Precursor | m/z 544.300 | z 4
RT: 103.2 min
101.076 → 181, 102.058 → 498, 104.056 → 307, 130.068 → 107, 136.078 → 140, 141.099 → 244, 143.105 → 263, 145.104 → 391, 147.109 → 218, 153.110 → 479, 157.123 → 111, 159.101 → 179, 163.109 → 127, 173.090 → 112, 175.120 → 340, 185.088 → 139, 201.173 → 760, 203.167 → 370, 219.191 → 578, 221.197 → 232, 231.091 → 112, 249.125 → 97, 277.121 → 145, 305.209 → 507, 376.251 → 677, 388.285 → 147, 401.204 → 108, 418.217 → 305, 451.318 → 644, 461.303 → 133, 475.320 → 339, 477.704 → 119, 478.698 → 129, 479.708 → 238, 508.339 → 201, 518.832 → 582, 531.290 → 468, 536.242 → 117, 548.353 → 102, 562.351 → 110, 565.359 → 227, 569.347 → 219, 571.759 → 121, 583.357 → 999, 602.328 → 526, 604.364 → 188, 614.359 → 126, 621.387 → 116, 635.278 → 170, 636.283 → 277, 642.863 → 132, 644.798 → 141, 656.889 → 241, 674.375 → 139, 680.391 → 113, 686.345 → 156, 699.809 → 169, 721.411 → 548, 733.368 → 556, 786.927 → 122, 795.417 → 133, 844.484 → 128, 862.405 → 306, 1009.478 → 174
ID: [+304.2054]-AVEK[+304.2054]EFEMALQDR
ID confidence: firm, 99%
PTMs: an iTRAQ 8-plex tag on the N-terminus and an iTRAQ 8-plex tag on K4
Formula: C81[13C]14H156N24[15N]2O29S
Calculated monoisotopic mass: 2173.1663 Da
Intensity explained: 36%
Bond coverage: 10 of 12
Precursor neutral mass: 2173.171 Da
Order taken from the database: L10-D12
Interpreted peaks: [(175.12, "y1"), (531.29, "y4"), (602.33, "y5"), (733.37, "y6"), (862.41, "y7"), (1009.48, "y8"), (376.25, "b1"), (475.32, "b2"), (604.36, "b3"), (518.83, "b4++"), (583.36, "b5++"), (656.89, "b6++"), (721.41, "b7++"), (786.93, "b8++")]

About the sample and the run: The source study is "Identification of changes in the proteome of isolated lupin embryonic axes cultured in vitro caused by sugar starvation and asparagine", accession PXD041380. Species listed for the study: Lupinus albus and Lupinus mutabilis. Proteins were digested with trypsin. Spectra were acquired on Q Exactive.